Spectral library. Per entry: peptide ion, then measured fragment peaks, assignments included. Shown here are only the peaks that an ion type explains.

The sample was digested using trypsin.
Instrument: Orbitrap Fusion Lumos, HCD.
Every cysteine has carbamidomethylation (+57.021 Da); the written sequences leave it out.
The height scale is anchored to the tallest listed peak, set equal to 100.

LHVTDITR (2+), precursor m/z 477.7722
110.072 21 (immonium H)
209.139 11 (internal HV-CO)
223.155 25 (a2)
237.134 7 (internal HV)
251.150 69 (b2)
350.217 15 (b3)
389.251 16 (y3)
412.224 7 (y7-H2O++)
421.230 67 (y7++)
504.278 10 (y4)
605.324 55 (y5)
704.392 100 (y6)
Estimated confidence: 0.99

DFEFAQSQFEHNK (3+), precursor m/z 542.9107
191.118 7 (internal FA-CO)
200.103 10 (internal AQ)
219.113 9 (internal FA)
235.108 100 (a2)
245.092 9 (b2-H2O)
249.124 13 (internal FE-CO)
261.155 11 (y2)
263.103 22 (b2)
277.117 8 (internal FE)
347.168 6 (internal FAQ)
398.217 10 (y3)
500.729 11 (y8-NH3++)
544.759 10 (y9++)
674.325 11 (y5)
802.389 8 (y6)
889.420 32 (y7)
1088.510 8 (y9)
Estimated confidence: 0.99